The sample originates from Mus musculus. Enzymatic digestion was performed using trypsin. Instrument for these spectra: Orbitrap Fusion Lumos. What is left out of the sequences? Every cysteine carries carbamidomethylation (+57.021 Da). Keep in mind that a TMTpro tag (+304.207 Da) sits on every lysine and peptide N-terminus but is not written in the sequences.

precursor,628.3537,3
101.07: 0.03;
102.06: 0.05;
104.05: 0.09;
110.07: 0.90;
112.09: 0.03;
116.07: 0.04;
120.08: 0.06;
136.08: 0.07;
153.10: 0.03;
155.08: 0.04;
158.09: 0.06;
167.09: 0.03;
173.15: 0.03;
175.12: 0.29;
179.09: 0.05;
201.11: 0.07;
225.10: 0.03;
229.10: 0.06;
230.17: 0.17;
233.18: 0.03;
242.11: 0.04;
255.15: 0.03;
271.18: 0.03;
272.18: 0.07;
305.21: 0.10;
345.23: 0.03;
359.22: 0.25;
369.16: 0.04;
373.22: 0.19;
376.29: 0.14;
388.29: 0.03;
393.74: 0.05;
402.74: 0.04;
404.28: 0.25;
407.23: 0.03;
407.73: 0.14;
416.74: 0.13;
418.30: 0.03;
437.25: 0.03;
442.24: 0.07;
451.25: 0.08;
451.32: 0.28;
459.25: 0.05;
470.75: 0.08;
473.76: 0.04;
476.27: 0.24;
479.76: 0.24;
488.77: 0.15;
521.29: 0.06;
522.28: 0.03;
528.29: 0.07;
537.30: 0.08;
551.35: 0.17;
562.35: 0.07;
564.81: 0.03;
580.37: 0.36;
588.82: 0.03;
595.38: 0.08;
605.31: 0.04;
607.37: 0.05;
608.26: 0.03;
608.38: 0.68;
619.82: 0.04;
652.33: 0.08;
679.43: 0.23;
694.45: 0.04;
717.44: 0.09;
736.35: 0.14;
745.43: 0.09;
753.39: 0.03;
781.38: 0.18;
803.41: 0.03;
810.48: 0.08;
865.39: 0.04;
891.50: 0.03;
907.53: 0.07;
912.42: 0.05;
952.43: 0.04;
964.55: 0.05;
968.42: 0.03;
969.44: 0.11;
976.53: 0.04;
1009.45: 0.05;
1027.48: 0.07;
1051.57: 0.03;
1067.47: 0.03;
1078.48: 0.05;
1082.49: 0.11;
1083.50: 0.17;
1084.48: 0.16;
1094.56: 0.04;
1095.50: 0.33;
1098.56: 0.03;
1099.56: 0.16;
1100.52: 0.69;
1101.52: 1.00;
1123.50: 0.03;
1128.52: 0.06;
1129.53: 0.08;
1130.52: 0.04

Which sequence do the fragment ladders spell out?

Precursor neutral mass is 1882.039 Da (m/z 628.3537, charge state 3+).

y ladder from the C-terminus, baseline water + proton = 19.018:
y1 451.32: +432.30 = K(+304.21)
y2 580.37: +129.05 = E
y3 679.43: +99.06 = V
y4 810.48: +131.05 = M
y5 907.53: +97.05 = P
y6 964.55: +57.02 = G
y7 1051.57: +87.02 = S
Beyond the last y ion, up to the whole peptide (MH+): 831.48 = a gap, left open

b series, read from the N-terminus, beginning at a proton (1.007):
b1 404.28: +403.27 = V with the terminal +304.21
b2 551.35: +147.07 = F
b3 608.38: +57.03 = G
b4 745.43: +137.05 = H
b(n) 976.53: +231.10 = a gap, left open

b 745.43 plus y 1051.57 differs from the neutral mass plus two protons by 87.05 = S

The spectrum matches VFGHSSGPMVEK, whose calculated mass is 1882.027 Da.

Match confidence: 0.99
Assigned peaks:
- immonium H, 110.07
- b3, 608.38
- y2, 580.37
- y1, 451.32
- b1, 404.28
- b7-H2O++, 479.76
- y3, 679.43
- b4++, 373.22
- b2, 551.35
- b7++, 488.77
- b5-H2O++, 407.73
- a1, 376.29
- b5++, 416.74
- whole tag, 305.21
- a4, 717.44
- b4, 745.43
- immonium M, 104.05
- y4, 810.48
- b6-H2O++, 451.25
- b8++, 537.30
- b8-H2O++, 528.29
- int PM-CO, 201.11
- y2-H2O, 562.35
- y5, 907.53
- int PM, 229.10
- immonium F, 120.08
- immonium E, 102.06
- y6, 964.55
- int SGP, 242.11
- int GP, 155.08
- b7, 976.53
- y7, 1051.57
- int HS, 225.10
Further peaks fit a co-eluting peptide: SEMEMGLR [z=2] - y1 175.12, y3 345.23, y4 476.27, b2 521.29, y5 605.31, b3 652.33, y6 736.35, b4 781.38, y7 865.39, b6 969.44